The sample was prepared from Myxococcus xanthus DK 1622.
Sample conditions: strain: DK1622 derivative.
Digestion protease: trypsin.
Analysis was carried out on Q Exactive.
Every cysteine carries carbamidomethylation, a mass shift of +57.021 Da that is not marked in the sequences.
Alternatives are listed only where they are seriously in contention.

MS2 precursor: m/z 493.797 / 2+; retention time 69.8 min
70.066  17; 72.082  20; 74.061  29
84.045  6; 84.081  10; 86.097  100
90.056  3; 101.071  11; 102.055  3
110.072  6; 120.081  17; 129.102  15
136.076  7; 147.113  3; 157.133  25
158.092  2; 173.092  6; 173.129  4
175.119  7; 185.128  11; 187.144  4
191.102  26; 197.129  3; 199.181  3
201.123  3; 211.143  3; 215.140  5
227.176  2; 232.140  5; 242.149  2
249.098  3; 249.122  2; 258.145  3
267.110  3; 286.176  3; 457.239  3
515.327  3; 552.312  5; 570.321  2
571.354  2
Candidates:
1. ALQGSIILTA 0.99
Modifications: none
Calculated monoisotopic mass: 985.5808 Da
Backbone bonds with an ion: 5 of 9
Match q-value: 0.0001
From protein: Uncharacterized protein (MXAN_4180, Q1D4R8)
Protein positions: 485-494
Neutral mass: 985.579 Da
Peak assignments:
y1: 90.056
y2: 191.102
b2: 185.128
b5: 457.239
b6: 570.321
y2-H2O: 173.092
y3-H2O: 286.176
b6-H2O: 552.312
a2: 157.133
SI-CO internal: 173.129
LT-CO internal: 187.144
LT-H2O internal: 197.129
II-CO internal: 199.181
SI internal: 201.123
LT internal: 215.140
II internal: 227.176
LQ internal: 242.149
GSI internal: 258.145
imm. T: 74.061
imm. Q-NH3: 84.045
imm. L/I: 86.097
imm. Q: 101.071